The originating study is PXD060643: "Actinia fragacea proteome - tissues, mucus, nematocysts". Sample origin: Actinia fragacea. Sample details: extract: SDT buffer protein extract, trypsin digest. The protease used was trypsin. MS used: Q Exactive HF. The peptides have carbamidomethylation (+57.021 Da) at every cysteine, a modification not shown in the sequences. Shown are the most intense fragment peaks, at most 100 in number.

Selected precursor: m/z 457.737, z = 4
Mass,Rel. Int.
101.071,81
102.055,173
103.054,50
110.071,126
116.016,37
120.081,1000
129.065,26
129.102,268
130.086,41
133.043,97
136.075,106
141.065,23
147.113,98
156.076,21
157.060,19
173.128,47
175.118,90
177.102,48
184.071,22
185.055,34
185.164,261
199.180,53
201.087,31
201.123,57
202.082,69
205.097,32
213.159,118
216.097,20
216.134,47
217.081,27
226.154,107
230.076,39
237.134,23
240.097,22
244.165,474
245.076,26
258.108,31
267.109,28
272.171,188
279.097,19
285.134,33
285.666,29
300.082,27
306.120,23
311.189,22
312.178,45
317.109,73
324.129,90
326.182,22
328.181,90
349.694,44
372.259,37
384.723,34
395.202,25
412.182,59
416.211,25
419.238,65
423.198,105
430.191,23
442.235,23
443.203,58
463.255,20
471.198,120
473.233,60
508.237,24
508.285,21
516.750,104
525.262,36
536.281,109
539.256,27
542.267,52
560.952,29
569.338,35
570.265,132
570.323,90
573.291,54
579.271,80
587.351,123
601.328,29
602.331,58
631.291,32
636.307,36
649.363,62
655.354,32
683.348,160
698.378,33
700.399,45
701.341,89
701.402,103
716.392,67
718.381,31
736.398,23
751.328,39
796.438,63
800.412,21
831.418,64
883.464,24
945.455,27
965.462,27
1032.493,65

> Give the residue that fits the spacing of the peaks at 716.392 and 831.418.
The difference is 115.026, which corresponds to aspartate (D), residue mass 115.027.

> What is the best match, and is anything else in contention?
* FGEHVLLSNDEQSKPK [confident, 99%]

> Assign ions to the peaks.
Imm-Q (101.071) | Imm-E (102.055) | Imm-H (110.071) | Imm-F (120.081) | y1-H2O (129.102) | y1-NH3 (130.086) | y1 (147.113) | LS-CO internal (173.128) | a2 (177.102) | SN-H2O internal (184.071) | VL-CO internal (185.164) | LS internal (201.123) | SN internal (202.082) | b2 (205.097) | VL internal (213.159) | QS internal (216.097) | SK internal (216.134) | DE-CO internal (217.081) | y2-H2O (226.154) | ND internal (230.076) | HV internal (237.134) | EQ-H2O internal (240.097) | y2 (244.165) | DE internal (245.076) | EQ internal (258.108) | EH internal (267.109) | y5-NH3 2+ (285.666) | GEH-H2O internal (306.120) | SND internal (317.109) | GEH internal (324.129) | y6-H2O 2+ (349.694) | y3 (372.259) | y7 2+ (416.211) | GEHV internal (423.198) | LSND internal (430.191) | b8 2+ (442.235) | a4 (443.203) | b4 (471.198) | y8 2+ (473.233) | y9-NH3 2+ (508.237) | y9 2+ (516.750) | a5 (542.267) | y15 3+ (560.952) | y5-H2O (569.338) | b5 (570.265) | y5-NH3 (570.323) | y10 2+ (573.291) | y5 (587.351) | a6 (655.354) | b6 (683.348) | y6-H2O (698.378) | y6 (716.392) | b7 (796.438) | y7 (831.418) | b8 (883.464) | y8 (945.455) | y9 (1032.493)

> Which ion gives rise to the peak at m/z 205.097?
m/z 205.097 is labelled b2, which refers to the first 2 residues (FG), charge 1+.

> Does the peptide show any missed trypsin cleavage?
No missed cleavages.